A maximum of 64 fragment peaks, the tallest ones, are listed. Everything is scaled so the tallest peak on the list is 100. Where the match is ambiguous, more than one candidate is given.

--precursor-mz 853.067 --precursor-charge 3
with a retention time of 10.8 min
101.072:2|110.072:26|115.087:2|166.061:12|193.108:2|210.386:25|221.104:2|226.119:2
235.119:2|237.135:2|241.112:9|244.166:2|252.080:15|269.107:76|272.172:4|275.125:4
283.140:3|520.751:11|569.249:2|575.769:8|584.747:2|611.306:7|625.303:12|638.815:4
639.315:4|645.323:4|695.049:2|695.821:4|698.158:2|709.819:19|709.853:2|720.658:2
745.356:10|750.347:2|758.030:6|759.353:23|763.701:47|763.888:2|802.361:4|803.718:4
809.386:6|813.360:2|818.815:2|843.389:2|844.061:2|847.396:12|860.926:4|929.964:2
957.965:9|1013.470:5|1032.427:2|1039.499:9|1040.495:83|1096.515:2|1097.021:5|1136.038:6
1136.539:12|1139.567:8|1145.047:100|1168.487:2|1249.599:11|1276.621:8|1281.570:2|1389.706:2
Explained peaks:
m/z 272.17: y2
m/z 1040.50: y9
m/z 520.75: y9++
m/z 1139.57: y10
m/z 1276.62: y11
m/z 638.82: y11++
m/z 1389.71: y12
m/z 763.89: y13++
m/z 860.93: y15++
m/z 957.97: y17++
m/z 1039.50: y18++
m/z 1096.52: y19++
m/z 1145.05: y20++
m/z 763.70: y20+++
m/z 809.39: y21+++
m/z 269.11: b2
m/z 1168.49: b10
m/z 584.75: b10++
m/z 1281.57: b11
m/z 709.82: b12++
m/z 759.35: b13++
m/z 1136.04: y20-H2O++
m/z 1136.54: y20-NH3++
m/z 750.35: b13-H2O++
m/z 241.11: a2
m/z 847.40: prec-NH3+++
m/z 226.12: internal-PQ
m/z 235.12: internal-HP
m/z 237.14: internal-HV
m/z 275.13: internal-HH
m/z 569.25: internal-PNYGH
m/z 101.07: imm. Q
m/z 110.07: imm. H
m/z 639.32: y11++ iso1
m/z 1097.02: y19++ iso1
Best match: MHPNYGHGHHIHVPQTMSSHPR
P(correct): 0.99
Formula: C110H161N39O29S2 | Share of listed intensity explained: 77% | Protein's organism: Homo sapiens | Observed mass: 2556.179 Da | Order not fixed by the main ion series: G6-H7, G8-H9, P14-H20, P21-R22

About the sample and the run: This one is from Homo sapiens. Conditions of this sample: strain: U2OS; material: cells; method: Q Exactive HF; fraction: F6. The peptides result from digestion with trypsin. The peptide ions were fragmented by HCD.